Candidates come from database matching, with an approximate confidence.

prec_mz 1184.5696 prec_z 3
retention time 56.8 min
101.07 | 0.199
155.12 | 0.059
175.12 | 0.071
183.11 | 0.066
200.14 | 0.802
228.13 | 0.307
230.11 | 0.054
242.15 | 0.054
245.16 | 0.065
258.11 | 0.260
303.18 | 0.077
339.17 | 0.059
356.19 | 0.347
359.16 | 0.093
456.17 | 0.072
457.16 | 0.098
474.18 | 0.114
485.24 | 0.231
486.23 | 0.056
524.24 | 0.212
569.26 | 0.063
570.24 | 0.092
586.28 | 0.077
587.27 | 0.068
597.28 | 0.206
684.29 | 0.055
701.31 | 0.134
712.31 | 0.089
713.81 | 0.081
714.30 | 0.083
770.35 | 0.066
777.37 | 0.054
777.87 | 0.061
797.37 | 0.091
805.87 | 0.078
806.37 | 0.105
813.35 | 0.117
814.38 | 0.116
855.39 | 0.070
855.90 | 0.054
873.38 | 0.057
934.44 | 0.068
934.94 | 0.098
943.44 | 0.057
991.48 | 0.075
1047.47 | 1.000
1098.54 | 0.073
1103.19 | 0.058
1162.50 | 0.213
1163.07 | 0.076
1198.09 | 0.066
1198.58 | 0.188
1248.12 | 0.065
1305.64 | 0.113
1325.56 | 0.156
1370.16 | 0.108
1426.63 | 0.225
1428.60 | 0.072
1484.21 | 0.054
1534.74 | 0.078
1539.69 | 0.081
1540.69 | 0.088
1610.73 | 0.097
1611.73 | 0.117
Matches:
- NIQETDLEDVAETLLSAVALTYDPHTDYMGAR (prob. 99%)
Modifications: none
Calculated mass: 3550.6774 Da
Backbone bonds with an ion: 19 of 31
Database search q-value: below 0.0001
Taxon: Akkermansia muciniphila
Interpreted peaks: {"1047.47": "y9", "200.14": "a2", "356.19": "b3", "228.13": "b2", "258.11": "internal QE", "485.24": "b4", "1162.50": "y10", "524.24": "y9^2", "597.28": "y5", "101.07": "immonium Q", "1325.56": "y11", "701.31": "b6", "813.35": "y7", "1611.73": "y14 M+1", "474.18": "internal QETD", "806.37": "y14^2 M+1", "934.94": "y17^2 M+1", "1610.73": "y14", "359.16": "internal QET", "797.37": "b7-NH3", "712.31": "y6", "1540.69": "y13 M+1", "713.81": "y12^2", "1539.69": "y13", "805.87": "y14^2", "303.18": "y3", "586.28": "b5", "175.12": "y1", "934.44": "y17^2", "770.35": "y13^2", "1198.09": "y22^2", "569.26": "b5-NH3", "339.17": "b3-NH3", "943.44": "b8", "684.29": "b6-NH3", "242.15": "internal IQ", "230.11": "internal QE-CO"}

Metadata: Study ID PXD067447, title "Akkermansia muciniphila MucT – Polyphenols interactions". Material from Akkermansia muciniphila ATCC BAA-835 was analysed. Recorded for this sample: strain: MucT (ATCC BAA-835); material: cells; medium: basal medium; treatment: vehicle control; time: 21 h. Proteins were proteolysed with trypsin. Note that the data were acquired on Orbitrap Exploris 480 with HCD fragmentation.